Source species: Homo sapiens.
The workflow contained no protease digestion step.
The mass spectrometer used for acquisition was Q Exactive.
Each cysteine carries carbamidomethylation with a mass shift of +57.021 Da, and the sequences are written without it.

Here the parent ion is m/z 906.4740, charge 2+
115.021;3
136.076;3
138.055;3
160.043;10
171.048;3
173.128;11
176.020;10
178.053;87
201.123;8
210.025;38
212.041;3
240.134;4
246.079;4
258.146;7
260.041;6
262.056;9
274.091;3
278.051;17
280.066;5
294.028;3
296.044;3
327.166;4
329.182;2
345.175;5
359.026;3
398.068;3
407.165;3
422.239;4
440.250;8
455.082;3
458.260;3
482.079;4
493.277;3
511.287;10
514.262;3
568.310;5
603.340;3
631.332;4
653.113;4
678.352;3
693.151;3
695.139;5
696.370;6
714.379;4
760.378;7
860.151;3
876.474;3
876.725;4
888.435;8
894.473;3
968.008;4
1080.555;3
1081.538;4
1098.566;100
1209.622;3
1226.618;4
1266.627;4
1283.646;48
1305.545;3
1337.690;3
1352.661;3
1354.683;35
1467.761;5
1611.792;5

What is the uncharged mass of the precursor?
It is 1810.933 Da, since (m/z − 1.00728) × 2 gives that value.

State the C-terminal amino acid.
Residue: tryptophan (W).

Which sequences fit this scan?
1. TVGSLAGQPLQERAQAW: 99%

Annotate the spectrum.
a2 (173.128), b2 (201.123), b3-H2O (240.134), b3 (258.146), b4-H2O (327.166), int(GSLA) (329.182), b4 (345.175), b5-H2O (440.250), b5 (458.260), b6-H2O (511.287), b7-H2O (568.310), y5 (631.332), b8-H2O (696.370), b8 (714.379), y6 (760.378), y7 (888.435), y9-H2O (1080.555), y9-NH3 (1081.538), y9 (1098.566), y10-NH3 (1209.622), y10 (1226.618), y11-NH3 (1266.627), y11 (1283.646), y12 (1354.683), y13 (1467.761), y15 (1611.792)

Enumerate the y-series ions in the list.
y5, y6, y7, y9, y10, y11, y12, y13 and y15.

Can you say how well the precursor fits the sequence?
The theoretical value, m/z 906.4736, yields a relative error of +0.5 ppm.